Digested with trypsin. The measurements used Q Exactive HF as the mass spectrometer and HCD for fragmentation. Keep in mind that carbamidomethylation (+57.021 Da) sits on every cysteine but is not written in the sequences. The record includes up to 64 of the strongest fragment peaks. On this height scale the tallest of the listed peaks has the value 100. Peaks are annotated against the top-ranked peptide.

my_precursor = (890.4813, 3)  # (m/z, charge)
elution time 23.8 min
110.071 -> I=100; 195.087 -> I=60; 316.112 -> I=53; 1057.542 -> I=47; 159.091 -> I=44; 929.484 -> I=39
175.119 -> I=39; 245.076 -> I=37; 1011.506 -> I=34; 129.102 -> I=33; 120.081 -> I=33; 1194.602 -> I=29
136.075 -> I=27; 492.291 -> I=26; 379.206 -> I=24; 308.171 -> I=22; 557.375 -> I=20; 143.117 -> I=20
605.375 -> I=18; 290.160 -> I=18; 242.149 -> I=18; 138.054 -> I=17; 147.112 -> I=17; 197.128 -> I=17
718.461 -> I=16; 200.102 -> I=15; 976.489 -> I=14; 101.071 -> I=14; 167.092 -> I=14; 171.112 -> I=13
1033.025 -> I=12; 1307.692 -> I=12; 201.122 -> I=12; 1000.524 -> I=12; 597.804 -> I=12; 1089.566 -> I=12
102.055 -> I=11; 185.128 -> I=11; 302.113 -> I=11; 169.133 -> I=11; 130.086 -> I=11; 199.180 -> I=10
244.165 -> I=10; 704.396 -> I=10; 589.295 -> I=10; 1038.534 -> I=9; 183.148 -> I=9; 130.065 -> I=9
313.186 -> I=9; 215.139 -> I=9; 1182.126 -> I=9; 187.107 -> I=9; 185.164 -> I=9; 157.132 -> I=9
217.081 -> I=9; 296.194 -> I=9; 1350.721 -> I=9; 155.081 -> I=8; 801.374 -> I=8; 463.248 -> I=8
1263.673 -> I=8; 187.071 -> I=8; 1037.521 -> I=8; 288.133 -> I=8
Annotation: y1 +R at 175.119 | y5 at 557.375 | y8 +PCD at 929.484 | y9 +A at 1000.524 | y10 +G at 1057.542 | y11 +H at 1194.602 | y11^2 at 597.804 | y12 +L at 1307.692 | y19^2 at 976.489 | y20^2 +L at 1033.025 | y21^2 +L at 1089.566 | b2 +HG at 195.087 | b3 +L at 308.171 | b4 +A at 379.206 | b5 +L at 492.291 | b6 +L at 605.375 | b7 +L at 718.461 | b13 at 1263.673 | y11-NH3^2 at 589.295 | b3-H2O at 290.160 | a2 at 167.092 | internal-GL-CO at 143.117 | internal-LA-CO at 157.132 | internal-GL at 171.112 | internal-LA at 185.128 | internal-GLA at 242.149 | imm. H at 110.071
Putative IDs:
#1 HGLALLLGSTANDVLHGAPCDVLAVR (0.90)
PTMs: only the fixed ones; Calculated mass: 2668.4119 Da; Error: +3.8 ppm; Explained intensity: 53%; Measured neutral mass: 2668.422 Da; Order not shown by the fragments: H1-G2, G8-D13, P19-D21, V22-V25